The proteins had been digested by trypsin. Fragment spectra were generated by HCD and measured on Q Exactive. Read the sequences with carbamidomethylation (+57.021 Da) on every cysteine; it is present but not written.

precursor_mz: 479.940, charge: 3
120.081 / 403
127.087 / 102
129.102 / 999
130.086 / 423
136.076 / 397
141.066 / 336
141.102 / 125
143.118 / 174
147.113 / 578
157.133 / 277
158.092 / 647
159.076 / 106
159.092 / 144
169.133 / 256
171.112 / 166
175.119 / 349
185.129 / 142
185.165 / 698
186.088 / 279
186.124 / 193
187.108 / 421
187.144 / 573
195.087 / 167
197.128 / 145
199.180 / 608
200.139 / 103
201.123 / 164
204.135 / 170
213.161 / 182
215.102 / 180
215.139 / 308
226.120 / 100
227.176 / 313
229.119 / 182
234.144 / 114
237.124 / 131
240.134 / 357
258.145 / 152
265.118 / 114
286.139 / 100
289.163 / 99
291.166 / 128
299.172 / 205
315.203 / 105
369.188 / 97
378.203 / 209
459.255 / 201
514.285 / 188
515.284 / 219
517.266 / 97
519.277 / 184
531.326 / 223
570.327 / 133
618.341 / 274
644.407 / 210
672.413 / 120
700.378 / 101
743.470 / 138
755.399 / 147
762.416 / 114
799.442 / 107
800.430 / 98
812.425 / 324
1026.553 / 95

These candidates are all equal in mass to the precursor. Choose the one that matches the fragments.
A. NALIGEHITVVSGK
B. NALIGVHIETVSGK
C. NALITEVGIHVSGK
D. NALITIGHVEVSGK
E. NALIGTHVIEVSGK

D, which is NALITIGHVEVSGK. b and y ion matches: 7 for A, 7 for B, 7 for C, 12 for D and 8 for E.

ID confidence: 0.99
Matched peaks:
147.113,y1
204.135,y2
291.166,y3
519.277,y5
618.341,y6
755.399,y7
378.203,y7++
812.425,y8
1026.553,y10
570.327,y11++
186.088,b2
299.172,b3
129.102,y1-H2O
130.086,y1-NH3
186.124,y2-H2O
187.108,y2-NH3
158.092,a2